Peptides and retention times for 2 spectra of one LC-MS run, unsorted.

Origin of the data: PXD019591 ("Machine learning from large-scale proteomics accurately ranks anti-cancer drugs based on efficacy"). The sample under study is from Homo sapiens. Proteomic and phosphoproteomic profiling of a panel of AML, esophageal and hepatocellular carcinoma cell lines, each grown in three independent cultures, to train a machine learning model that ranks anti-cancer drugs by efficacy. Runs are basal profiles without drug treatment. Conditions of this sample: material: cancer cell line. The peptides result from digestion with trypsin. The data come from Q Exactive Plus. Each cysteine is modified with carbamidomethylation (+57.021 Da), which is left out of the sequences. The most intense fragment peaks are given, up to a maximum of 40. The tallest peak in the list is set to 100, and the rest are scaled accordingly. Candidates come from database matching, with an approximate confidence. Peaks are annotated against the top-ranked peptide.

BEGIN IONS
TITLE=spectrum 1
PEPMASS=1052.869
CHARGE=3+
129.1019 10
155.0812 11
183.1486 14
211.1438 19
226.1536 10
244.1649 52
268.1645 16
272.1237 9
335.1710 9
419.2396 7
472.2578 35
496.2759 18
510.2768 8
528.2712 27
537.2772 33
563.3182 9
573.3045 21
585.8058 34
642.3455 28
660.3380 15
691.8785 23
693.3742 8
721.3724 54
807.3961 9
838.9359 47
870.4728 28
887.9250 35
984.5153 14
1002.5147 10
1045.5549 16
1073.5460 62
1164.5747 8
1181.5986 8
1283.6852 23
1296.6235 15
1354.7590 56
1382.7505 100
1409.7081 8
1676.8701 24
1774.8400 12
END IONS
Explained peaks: {"244.1649": "y2 +PK", "472.2578": "y4 +PM", "573.3045": "y5 +T", "660.3380": "y6 +S", "870.4728": "y8 +PL", "984.5153": "y9 +N", "1774.8400": "y16", "887.9250": "y16 2+", "510.2768": "b4", "721.3724": "b6 +PN", "1002.5147": "b9 +PPS", "1073.5460": "b10 +A", "537.2772": "b10 2+", "585.8058": "b11 2+ +P", "1283.6852": "b12 +L", "642.3455": "b12 2+", "1382.7505": "b13 +V", "691.8785": "b13 2+", "129.1019": "y1-H2O", "226.1536": "y2-H2O", "1181.5986": "y11-H3PO4", "1296.6235": "y12-H3PO4", "1409.7081": "y13-H3PO4", "1676.8701": "y16-H3PO4", "838.9359": "y16-H3PO4 2+", "528.2712": "b10-H2O 2+", "693.3742": "a6", "1045.5549": "a10", "1354.7590": "a13", "155.0812": "int PG", "183.1486": "int PL-CO", "211.1438": "int PL", "268.1645": "int PGL", "496.2759": "int PGLLD", "563.3182": "int PPSAPL"}
Best candidate: RPQQPNPPSAPLVPGLLDQS[Phospho]NPLSTPMPK (confidence 0.99)
RT: 62.6 min

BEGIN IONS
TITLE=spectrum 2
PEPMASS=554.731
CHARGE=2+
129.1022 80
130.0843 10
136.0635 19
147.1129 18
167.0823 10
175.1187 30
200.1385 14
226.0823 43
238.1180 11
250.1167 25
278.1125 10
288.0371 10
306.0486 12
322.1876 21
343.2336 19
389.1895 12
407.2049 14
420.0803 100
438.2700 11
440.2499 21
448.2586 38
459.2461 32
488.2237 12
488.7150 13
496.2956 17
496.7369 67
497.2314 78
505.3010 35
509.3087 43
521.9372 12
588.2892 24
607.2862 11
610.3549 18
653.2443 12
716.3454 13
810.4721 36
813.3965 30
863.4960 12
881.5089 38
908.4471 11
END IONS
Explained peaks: {"175.1187": "y1 +R", "322.1876": "y2 +F", "459.2461": "y3 +H", "588.2892": "y4 +E", "716.3454": "y5 +Q", "813.3965": "y6 +P", "407.2049": "y6 2+"}
Best candidate: QS[Phospho]PQEHFR (confidence 0.99)
RT: 25.8 min